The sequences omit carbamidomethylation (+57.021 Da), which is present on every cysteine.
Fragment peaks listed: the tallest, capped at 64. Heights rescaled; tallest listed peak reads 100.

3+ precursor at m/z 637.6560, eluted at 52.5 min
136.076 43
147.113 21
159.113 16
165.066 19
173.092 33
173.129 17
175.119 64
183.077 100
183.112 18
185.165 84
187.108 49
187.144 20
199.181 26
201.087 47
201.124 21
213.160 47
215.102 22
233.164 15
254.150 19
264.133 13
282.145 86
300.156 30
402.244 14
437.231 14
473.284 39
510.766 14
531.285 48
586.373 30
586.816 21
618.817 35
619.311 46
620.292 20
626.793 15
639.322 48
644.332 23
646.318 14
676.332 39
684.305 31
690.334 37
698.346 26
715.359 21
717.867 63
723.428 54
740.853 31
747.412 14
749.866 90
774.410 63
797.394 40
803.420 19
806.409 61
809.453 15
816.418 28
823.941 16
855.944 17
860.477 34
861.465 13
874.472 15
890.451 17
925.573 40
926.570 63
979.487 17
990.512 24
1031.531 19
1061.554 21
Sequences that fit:
1. [+42.0106]-ASVLFDTM[+15.9949]QHHLALNR (prob. 85%)
Matched intensity: 54%
Backbone bonds with an ion: 10 of 15
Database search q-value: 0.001
Protein match: Microtubule-associated protein 1B (MAP1B, P46821)
Residues: 1834-1849
Taxon: Homo sapiens
Order not shown by the fragments: A1-S2, T7-H10, L14-N15
Marked peaks:
159.113,int SV-CO
173.092,a2+
175.119,y1+
183.077,b2-H2O+
185.165,int VL-CO
187.108,int SV
201.087,b2+
213.160,int VL
282.145,b3-H2O+
300.156,b3+
402.244,y3+
473.284,y4+
586.373,y5+
586.816,y10-CH4SO++
618.817,y10++
644.332,y11-CH4SO++
676.332,y11++
717.867,y12-CH4SO++
723.428,y6+
749.866,y12++
774.410,y13-CH4SO++
806.409,y13++
823.941,y14-CH4SO++
855.944,y14++
890.451,y15-H2O++

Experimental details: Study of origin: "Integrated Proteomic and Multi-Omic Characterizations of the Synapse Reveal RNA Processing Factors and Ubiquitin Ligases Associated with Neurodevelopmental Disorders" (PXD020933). Organisms in this study: Homo sapiens and Mus musculus. Recorded for this sample: strain: hiPSC-derived induced neurons; material: induced neurons; time: 3 weeks; extract: postsynaptic density fraction. Protein cleavage by trypsin. The instrument in this experiment was Q Exactive; ions were fragmented by HCD.